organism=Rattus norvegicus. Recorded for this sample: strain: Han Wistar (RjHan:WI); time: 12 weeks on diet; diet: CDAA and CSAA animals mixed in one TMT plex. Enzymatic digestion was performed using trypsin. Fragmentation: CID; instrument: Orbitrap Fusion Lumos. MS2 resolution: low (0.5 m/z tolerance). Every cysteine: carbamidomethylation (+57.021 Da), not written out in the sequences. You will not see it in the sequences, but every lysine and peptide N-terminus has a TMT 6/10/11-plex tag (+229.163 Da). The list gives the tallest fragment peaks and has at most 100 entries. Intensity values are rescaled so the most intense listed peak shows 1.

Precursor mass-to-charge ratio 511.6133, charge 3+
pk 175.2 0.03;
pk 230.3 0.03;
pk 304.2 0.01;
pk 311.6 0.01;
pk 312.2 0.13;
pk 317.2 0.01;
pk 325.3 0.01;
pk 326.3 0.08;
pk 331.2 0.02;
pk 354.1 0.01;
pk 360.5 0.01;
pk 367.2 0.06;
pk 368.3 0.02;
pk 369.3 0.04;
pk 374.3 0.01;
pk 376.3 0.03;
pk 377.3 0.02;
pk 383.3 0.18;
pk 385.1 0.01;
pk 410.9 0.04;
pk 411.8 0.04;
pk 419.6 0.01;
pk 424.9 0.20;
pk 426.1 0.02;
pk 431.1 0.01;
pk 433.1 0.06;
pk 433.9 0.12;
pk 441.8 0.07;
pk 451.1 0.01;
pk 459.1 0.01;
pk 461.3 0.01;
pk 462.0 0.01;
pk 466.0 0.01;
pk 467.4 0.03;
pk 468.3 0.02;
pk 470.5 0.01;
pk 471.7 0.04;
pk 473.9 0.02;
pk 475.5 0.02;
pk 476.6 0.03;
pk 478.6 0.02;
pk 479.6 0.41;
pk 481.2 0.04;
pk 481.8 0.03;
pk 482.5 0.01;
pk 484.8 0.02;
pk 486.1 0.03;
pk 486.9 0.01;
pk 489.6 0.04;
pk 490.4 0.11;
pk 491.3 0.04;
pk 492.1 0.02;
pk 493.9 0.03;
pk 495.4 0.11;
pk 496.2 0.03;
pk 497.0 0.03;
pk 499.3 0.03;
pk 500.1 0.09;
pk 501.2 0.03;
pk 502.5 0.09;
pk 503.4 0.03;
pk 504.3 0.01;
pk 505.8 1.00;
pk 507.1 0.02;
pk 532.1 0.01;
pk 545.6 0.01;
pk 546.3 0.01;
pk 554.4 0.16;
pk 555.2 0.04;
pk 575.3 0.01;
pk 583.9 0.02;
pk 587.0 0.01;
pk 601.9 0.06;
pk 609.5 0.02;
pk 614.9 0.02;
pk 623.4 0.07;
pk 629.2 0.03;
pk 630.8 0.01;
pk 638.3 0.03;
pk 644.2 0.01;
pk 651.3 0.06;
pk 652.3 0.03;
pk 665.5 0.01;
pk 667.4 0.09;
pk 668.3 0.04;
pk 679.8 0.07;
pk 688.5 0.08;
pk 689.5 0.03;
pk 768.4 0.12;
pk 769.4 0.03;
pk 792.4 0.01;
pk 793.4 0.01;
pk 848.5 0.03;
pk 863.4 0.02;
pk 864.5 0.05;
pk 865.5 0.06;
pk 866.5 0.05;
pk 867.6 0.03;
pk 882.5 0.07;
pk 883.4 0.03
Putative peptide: HFHNTLEHLR (very strong)
Modified residues: only the fixed ones
Chemical formula: C66[13C]4H106N21[15N]O17
Calculated mass: 1531.8211 Da
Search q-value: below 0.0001
Source protein: Vacuolar protein sorting-associated protein 35 (Vps35, A0A8I6AI89)
Position in protein: 769-778
Organism: Rattus norvegicus
Stretches of unproven order: F2-H3, E7-L9
Fragment assignments: 175.2 -> y1; 367.2 -> b1; 368.3 -> b1 M+1; 383.3 -> b4++; 424.9 -> b5-H2O++; 433.9 -> b5++; 441.8 -> y7++; 490.4 -> b6++; 505.8 -> precursor-H2O+++; 554.4 -> y4; 555.2 -> y4 M+1; 583.9 -> y9++; 651.3 -> b3; 652.3 -> b3 M+1; 667.4 -> y5; 668.3 -> y5 M+1; 768.4 -> y6; 769.4 -> y6 M+1; 848.5 -> b5-H2O; 882.5 -> y7; 883.4 -> y7 M+1